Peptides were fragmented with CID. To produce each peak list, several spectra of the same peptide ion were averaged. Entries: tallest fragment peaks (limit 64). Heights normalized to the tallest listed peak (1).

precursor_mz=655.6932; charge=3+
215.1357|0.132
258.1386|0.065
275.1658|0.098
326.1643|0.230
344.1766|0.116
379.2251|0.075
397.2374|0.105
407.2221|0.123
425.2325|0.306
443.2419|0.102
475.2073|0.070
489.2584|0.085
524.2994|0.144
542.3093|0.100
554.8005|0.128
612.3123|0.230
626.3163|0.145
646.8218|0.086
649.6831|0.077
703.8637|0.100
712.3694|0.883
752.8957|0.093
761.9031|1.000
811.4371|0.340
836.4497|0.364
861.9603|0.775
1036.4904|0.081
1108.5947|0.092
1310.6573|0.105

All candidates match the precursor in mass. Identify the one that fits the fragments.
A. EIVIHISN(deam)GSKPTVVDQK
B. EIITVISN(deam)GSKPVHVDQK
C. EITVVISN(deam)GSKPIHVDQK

Choice C (EITVVISN(deam)GSKPIHVDQK). How many b and y ions match? 3 for A, 4 for B and 15 for C.

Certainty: confident
Interpreted peaks: a2 at 215.14 | y2-NH3 at 258.14 | y2 at 275.17 | b3-H2O at 326.16 | b3 at 344.18 | b4-H2O at 425.23 | b4 at 443.24 | y4 at 489.26 | b5-H2O at 524.30 | b5 at 542.31 | y10++ at 554.80 | y11++ at 612.31 | y5 at 626.32 | y12-H2O++ at 646.82 | precursor-H2O+++ at 649.68 | y13++ at 712.37 | y14-H2O++ at 752.90 | y14++ at 761.90 | y15++ at 811.44 | y7 at 836.45 | y16++ at 861.96 | y10 at 1108.59 | y12 at 1310.66